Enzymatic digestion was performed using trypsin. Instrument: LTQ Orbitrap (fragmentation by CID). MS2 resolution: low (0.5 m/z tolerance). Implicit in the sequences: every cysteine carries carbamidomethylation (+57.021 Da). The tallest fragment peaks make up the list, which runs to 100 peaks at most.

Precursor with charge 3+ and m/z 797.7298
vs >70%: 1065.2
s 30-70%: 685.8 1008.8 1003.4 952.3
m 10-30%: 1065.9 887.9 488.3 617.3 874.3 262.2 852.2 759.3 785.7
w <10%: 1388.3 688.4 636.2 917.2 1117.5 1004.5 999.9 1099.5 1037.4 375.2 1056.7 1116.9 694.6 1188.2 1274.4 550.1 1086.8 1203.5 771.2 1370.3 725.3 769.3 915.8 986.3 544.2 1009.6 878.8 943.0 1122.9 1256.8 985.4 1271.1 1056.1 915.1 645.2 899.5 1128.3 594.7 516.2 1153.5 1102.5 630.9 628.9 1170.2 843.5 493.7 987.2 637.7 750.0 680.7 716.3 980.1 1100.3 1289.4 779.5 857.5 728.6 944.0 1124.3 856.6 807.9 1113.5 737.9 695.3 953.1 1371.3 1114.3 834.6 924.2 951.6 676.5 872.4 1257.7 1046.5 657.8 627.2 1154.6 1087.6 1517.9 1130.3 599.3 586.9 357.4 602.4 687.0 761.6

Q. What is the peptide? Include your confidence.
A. ISVDESSAQSIATVEDAAELIDK
ID confidence: confident, 99%
Lower-ranked matches: n/a

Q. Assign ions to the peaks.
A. 262.2 y2, 375.2 y3, 488.3 y4, 516.2 a5, 544.2 b5, 617.3 y5, 636.2 b13-18^2, 637.7 y12^2, 688.4 y6, 737.9 y14^2, 759.3 y7, 852.2 b17^2, 874.3 y8, 887.9 b18^2, 899.5 b9-18, 917.2 b9, 952.3 b19^2, 985.4 y9-18, 999.9 b20-18^2, 1003.4 y9, 1008.8 b20^2, 1065.2 b21^2, 1099.5 b11-18, 1100.3 b11-18 iso1, 1102.5 y10, 1117.5 b11, 1203.5 y11

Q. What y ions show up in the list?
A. y2, y3, y4, y5, y6, y7, y8, y9, y10, y11, y12 and y14.

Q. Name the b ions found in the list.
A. b5, b9, b11, b17, b18, b19, b20 and b21.

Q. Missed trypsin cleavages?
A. Missed sites: 0.

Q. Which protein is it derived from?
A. Acyl carrier protein (OsJ_30173, A3C125), residues 107 to 129 (not unique: other genes encoding it, 1).